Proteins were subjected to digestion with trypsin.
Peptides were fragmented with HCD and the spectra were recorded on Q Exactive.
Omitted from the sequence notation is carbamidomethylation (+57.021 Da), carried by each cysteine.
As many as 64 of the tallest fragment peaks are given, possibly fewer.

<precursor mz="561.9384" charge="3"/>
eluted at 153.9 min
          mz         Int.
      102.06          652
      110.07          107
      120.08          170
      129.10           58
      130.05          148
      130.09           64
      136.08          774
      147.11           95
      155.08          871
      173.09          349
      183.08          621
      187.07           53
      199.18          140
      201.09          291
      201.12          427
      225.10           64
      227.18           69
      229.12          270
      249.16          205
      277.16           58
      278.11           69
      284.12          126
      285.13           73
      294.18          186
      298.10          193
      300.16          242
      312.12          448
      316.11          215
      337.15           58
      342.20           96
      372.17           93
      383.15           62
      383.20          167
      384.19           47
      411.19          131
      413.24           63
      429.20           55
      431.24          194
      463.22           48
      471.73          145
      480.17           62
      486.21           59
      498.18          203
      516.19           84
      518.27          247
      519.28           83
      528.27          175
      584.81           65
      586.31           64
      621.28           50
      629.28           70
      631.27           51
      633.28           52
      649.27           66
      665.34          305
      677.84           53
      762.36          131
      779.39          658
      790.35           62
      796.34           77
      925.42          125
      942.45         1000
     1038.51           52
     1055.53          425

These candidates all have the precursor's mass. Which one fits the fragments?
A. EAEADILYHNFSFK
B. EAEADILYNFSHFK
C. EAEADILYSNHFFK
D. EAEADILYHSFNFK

Answer: B (EAEADILYNFSHFK). In terms of matched b and y ions, the counts are 12 for A, 15 for B, 12 for C and 12 for D.

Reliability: 0.99
Marked peaks:
a1	102.06
immonium H	110.07
immonium F	120.08
y1-H2O	129.10
y1-NH3	130.09
immonium Y	136.08
y1	147.11
a2	173.09
b2-H2O	183.08
internal AD	187.07
internal IL-CO	199.18
b2	201.09
internal DI-CO	201.12
internal SH	225.10
internal IL	227.18
internal DI	229.12
y2-NH3	277.16
internal YN	278.11
internal HF	285.13
y2	294.18
internal EAD-H2O	298.10
internal ADI	300.16
b3-H2O	312.12
internal EAD	316.11
internal DIL	342.20
internal FSH	372.17
b4-H2O	383.15
internal ADIL	413.24
internal EADI	429.20
y3	431.24
y7-NH3^2	463.22
y7^2	471.73
internal NFSH	486.21
b5-H2O	498.18
b5	516.19
y4	518.27
y8^2	528.27
y9^2	584.81
b6	629.28
y5	665.34
y11^2	677.84
y6-NH3	762.36
y6	779.39
y7-NH3	925.42
y7	942.45
y8-NH3	1038.51
y8	1055.53